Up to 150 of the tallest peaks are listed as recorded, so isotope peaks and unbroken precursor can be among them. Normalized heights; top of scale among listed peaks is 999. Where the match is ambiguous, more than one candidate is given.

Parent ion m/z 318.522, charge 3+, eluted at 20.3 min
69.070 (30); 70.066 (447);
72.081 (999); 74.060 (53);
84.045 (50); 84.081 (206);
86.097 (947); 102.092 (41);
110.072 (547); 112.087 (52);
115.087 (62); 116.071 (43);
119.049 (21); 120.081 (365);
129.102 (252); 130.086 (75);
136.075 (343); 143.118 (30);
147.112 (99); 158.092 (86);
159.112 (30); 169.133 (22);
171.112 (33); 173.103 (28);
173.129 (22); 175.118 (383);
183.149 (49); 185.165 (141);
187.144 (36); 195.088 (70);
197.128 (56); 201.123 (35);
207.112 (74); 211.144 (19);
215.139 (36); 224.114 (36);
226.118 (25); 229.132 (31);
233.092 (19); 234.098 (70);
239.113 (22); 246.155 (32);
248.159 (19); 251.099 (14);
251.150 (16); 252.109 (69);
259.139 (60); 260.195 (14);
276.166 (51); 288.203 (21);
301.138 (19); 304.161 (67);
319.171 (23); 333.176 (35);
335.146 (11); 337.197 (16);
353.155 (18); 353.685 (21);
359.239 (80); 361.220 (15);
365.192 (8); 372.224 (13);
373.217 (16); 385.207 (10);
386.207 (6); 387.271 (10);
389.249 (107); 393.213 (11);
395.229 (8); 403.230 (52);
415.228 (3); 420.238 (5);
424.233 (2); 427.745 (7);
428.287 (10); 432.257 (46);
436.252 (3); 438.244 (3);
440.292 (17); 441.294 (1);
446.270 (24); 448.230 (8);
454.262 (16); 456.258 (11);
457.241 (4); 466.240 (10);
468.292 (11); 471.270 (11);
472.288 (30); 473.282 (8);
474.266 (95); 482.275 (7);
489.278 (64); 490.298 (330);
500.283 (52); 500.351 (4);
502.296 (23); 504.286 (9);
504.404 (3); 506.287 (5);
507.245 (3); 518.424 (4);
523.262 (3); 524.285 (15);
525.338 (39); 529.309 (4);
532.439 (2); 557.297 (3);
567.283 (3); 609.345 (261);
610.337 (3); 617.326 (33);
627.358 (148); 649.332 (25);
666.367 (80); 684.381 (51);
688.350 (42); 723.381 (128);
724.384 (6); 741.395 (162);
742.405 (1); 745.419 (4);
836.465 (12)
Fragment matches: 72.081: V immonium; 86.097: L/I immonium; 110.072: H immonium; 175.118: y1; 490.298: y4; 609.345: y5-H2O; 741.395: y7; 627.358: y5; 185.165: a2; 723.381: y7-H2O; 389.249: y3; 158.092: y1-NH3; 666.367: y6-H2O; 195.088: GH internal; 252.109: GGH internal; 259.139: y2-NH3; 197.128: TL-H2O internal; 74.060: T immonium; 112.087: R-NH3 immonium; 276.166: y2; 684.381: y6; 215.139: TL internal; 187.144: TL-CO internal; 171.112: LG internal; 472.288: y4-H2O; 143.118: LG-CO internal; 239.113: HT internal; 353.155: GGHT internal; 372.224: y3-NH3; 836.465: y8-H2O; 365.192: LGGH internal; 427.745: y8²⁺; 724.384: y7-H2O M+1; 742.405: y7 M+1
First choice: VLGGHTLTR
Match probability: 99%
Matched intensity: 58%
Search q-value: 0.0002
Source protein: Mitochondrial proton/calcium exchanger protein (A0A5K4F3M2)
Organism: Schistosoma mansoni
Observed mass: 952.544 Da
Residues the ladder does not order: none

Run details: In terms of species, the sample is from Schistosoma mansoni. Conditions of this sample: material: male posterior third (back end); time: adult, 45 days after mouse infection; sex: male. Enzymatic digestion was performed using trypsin.